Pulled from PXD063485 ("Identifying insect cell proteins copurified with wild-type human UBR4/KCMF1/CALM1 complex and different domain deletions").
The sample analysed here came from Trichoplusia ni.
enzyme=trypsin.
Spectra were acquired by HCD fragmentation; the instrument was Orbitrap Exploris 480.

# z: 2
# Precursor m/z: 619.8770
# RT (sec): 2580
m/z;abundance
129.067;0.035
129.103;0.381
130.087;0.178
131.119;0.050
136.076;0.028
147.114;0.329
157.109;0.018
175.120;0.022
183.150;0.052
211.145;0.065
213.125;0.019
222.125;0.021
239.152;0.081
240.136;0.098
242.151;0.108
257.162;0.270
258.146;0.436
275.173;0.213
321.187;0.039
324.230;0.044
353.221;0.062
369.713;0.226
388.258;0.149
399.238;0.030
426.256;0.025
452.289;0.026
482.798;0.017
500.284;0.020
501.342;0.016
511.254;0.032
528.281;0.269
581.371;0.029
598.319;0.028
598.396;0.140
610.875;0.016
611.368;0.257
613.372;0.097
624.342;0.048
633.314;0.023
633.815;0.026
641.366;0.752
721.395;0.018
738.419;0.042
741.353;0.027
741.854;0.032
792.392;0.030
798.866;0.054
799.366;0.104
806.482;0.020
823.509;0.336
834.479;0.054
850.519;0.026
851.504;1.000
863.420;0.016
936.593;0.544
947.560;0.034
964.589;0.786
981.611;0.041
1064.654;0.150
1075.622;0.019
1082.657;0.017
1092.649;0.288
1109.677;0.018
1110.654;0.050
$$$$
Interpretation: RLEEIPLLQK
Match probability: 99%
Mods: none
Molecular formula: C56H99N15O16
Calculated monoisotopic mass: 1237.7394 Da
Precursor error: +0.0 ppm
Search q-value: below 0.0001
Organism: Trichoplusia ni
Peak annotations:
m/z 147.114: y_1
m/z 275.173: y_2
m/z 388.258: y_3
m/z 501.342: y_4
m/z 598.396: y_5
m/z 1082.657: y_9
m/z 399.238: b_3
m/z 528.281: b_4
m/z 641.366: b_5
m/z 321.187: b_5(2+)
m/z 738.419: b_6
m/z 369.713: b_6(2+)
m/z 851.504: b_7
m/z 426.256: b_7(2+)
m/z 964.589: b_8
m/z 482.798: b_8(2+)
m/z 1092.649: b_9
m/z 129.103: y_1-H2O
m/z 130.087: y_1-NH3
m/z 257.162: y_2-H2O
m/z 258.146: y_2-NH3
m/z 581.371: y_5-NH3
m/z 511.254: b_4-NH3
m/z 624.342: b_5-NH3
m/z 721.395: b_6-NH3
m/z 834.479: b_7-NH3
m/z 947.560: b_8-NH3
m/z 1075.622: b_9-NH3
m/z 500.284: a_4
m/z 613.372: a_5
m/z 823.509: a_7
m/z 936.593: a_8
m/z 1064.654: a_9
m/z 610.875: precursor-H2O(2+)
m/z 611.368: precursor-NH3(2+)
m/z 183.150: int(IP-CO)
m/z 211.145: int(IP)
m/z 242.151: int(LQ)
m/z 324.230: int(IPL)
m/z 452.289: int(PLLQ)